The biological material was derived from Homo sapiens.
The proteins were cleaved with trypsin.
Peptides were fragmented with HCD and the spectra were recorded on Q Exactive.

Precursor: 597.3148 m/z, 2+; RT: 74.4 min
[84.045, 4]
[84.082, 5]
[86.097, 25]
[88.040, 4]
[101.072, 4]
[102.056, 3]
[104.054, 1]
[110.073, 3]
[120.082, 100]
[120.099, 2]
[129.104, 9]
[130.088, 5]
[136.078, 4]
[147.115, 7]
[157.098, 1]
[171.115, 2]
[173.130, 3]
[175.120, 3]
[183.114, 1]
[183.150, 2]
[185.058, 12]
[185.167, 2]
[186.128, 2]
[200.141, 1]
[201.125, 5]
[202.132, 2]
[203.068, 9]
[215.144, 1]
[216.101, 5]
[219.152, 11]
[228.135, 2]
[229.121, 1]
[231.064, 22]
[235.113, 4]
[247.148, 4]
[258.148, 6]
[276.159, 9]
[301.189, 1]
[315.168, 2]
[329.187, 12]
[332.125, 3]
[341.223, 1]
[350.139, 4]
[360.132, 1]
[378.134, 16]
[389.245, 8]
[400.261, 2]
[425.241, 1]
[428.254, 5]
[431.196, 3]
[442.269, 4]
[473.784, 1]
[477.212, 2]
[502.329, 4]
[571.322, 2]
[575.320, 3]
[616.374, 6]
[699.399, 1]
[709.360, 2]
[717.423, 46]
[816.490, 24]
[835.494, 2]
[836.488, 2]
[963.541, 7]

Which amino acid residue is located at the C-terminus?
It is lysine (K).

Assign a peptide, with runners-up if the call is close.
DDFVTNLIEK - very strong

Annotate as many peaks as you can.
- imm. E-18, 84.045
- imm. K-17, 84.082
- imm. L/I, 86.097
- a1, 88.040
- imm. E, 102.056
- imm. F, 120.082
- y1-18, 129.104
- y1-17, 130.088
- y1, 147.115
- internal VT-28, 173.130
- internal VT-18, 183.114
- internal NL-28, 200.141
- internal VT, 201.125
- a2, 203.068
- internal TN, 216.101
- internal FV-28, 219.152
- internal NL, 228.135
- b2, 231.064
- internal FV, 247.148
- y2-18, 258.148
- y2, 276.159
- internal VTN, 315.168
- internal TNL, 329.187
- internal NLI, 341.223
- a3, 350.139
- b3, 378.134
- y3, 389.245
- internal VTNL, 428.254
- internal TNLI, 442.269
- y4, 502.329
- y5, 616.374
- y6, 717.423
- y7, 816.490

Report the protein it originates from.
Sterol O-acyltransferase 1 (SOAT1, P35610), residues 74 to 83.